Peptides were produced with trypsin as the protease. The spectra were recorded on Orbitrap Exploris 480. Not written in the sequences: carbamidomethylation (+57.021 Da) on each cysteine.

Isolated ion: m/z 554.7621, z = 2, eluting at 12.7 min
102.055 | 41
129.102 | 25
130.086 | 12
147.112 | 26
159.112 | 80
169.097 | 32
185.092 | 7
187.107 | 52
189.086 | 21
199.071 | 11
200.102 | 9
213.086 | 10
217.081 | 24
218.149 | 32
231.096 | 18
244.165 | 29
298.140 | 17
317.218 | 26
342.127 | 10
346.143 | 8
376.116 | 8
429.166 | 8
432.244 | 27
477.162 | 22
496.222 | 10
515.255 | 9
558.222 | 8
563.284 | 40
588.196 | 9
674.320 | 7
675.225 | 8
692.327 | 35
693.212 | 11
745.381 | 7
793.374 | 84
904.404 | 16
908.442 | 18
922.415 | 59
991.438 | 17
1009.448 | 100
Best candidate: VSETEMDVAK (very high)
PTMs: none | Chemical formula: C45H77N11O19S | Calculated mass: 1107.5118 Da | Mass error: -1.9 ppm | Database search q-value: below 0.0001 | Observed mass: 1107.510 Da | Stretches of unproven order: none
Peak labels: immonium E (102.055), y1-H2O (129.102), y1-NH3 (130.086), y1 (147.112), a2 (159.112), b2-H2O (169.097), b2 (187.107), internal-SE-CO (189.086), internal-SE-H2O (199.071), internal-ET-H2O (213.086), internal-SE (217.081), y2 (218.149), internal-ET (231.096), b3-H2O (298.140), y3 (317.218), internal-MDV (346.143), internal-EMD (376.116), y4 (432.244), internal-TEMD (477.162), y9-H2O²⁺ (496.222), y5 (563.284), y6-H2O (674.320), y6 (692.327), y7 (793.374), y8-H2O (904.404), y8 (922.415), y9-H2O (991.438), y9 (1009.448)